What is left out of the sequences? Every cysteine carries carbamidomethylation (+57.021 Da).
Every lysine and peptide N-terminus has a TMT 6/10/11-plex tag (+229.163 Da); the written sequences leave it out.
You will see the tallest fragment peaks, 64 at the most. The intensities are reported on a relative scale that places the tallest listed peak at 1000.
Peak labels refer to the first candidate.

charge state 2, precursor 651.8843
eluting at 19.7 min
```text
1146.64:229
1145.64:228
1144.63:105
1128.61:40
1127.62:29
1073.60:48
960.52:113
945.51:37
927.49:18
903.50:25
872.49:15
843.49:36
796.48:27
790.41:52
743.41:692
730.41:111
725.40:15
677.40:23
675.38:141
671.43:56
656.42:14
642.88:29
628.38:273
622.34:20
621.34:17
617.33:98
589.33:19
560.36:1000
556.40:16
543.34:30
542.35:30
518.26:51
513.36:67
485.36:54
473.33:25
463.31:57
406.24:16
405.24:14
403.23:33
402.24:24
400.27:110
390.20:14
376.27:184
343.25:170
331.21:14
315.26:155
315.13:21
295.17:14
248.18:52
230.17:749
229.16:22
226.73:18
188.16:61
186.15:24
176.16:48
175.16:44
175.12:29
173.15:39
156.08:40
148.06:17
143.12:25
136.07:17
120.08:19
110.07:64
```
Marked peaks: 376.27 is y1 | 463.31 is y2 | 560.36 is y3 | 675.38 is y4 | 790.41 is y5 | 903.50 is y6 | 960.52 is y7 | 343.25 is b1 | 400.27 is b2 | 513.36 is b3 | 628.38 is b4 | 743.41 is b5 | 927.49 is b7 | 542.35 is y3-H2O | 543.34 is y3-NH3 | 725.40 is b5-H2O | 315.26 is a1 | 485.36 is a3 | 642.88 is parent-H2O²⁺ | 230.17 is whole tag
Leading candidate: LGLDDPSK
Chance of being right: 0.99
Next best: n/a
Modified residues: only the fixed ones; Molecular formula: C52[13C]8H101N11[15N]2O18; Calculated monoisotopic mass: 1301.7597 Da; Bonds covered: 7 of 7; Order taken from the database: none

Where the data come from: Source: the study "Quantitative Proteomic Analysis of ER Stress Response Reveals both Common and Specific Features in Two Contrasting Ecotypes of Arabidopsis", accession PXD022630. The sample material stems from Arabidopsis thaliana. Recorded for this sample: material: whole seedlings. Digestion: trypsin. Tandem mass spectra were obtained on Q Exactive by means of HCD fragmentation.